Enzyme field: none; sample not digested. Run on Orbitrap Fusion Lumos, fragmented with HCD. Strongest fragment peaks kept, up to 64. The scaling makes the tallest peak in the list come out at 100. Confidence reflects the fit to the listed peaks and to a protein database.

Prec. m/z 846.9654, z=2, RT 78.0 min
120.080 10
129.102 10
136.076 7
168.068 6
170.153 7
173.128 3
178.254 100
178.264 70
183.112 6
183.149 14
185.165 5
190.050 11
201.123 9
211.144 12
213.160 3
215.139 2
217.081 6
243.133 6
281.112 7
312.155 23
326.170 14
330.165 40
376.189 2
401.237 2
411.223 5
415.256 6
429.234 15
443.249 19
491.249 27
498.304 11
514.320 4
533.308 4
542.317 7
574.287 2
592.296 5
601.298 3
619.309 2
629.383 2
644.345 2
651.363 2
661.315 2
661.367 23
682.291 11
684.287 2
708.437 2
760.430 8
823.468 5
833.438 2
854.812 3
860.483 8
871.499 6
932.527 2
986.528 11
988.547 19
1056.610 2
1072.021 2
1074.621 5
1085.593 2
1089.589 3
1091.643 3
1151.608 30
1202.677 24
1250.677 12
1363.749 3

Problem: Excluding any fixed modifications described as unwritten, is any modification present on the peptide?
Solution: Negative.

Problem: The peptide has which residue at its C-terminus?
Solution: Phenylalanine [F].

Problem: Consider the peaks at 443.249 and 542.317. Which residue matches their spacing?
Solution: That is a gap of 99.068, so it matches valine (V) (residue mass 99.068).

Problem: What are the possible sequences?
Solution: ISELVYGAKLQPLDF
Reliability: confident

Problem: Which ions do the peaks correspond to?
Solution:
mz,ion
120.080,imm(F)
136.076,imm(Y)
173.128,a(2)
183.112,b(2)-H2O
201.123,b(2)
281.112,y(2)
312.155,b(3)-H2O
326.170,int(PLD)
330.165,b(3)
376.189,y(3)-H2O
415.256,a(4)
429.234,int(SELV)
443.249,b(4)
491.249,y(4)
514.320,a(5)
542.317,b(5)
601.298,y(5)-H2O
619.309,y(5)
833.438,b(8)
860.483,y(7)
988.547,y(9)
1056.610,b(10)-H2O
1074.621,b(10)
1151.608,y(10)
1202.677,b(11)
1250.677,y(11)
1363.749,y(12)

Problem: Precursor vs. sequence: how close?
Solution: m/z calculated: 846.9640. Resulting error: +1.7 ppm.

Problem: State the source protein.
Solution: Antithrombin-III (SERPINC1, P01008), residues 193 to 207.

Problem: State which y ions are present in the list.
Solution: y2, y4, y5, y7, y9, y10, y11 and y12.

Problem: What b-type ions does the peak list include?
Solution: b2, b3, b4, b5, b8, b10 and b11.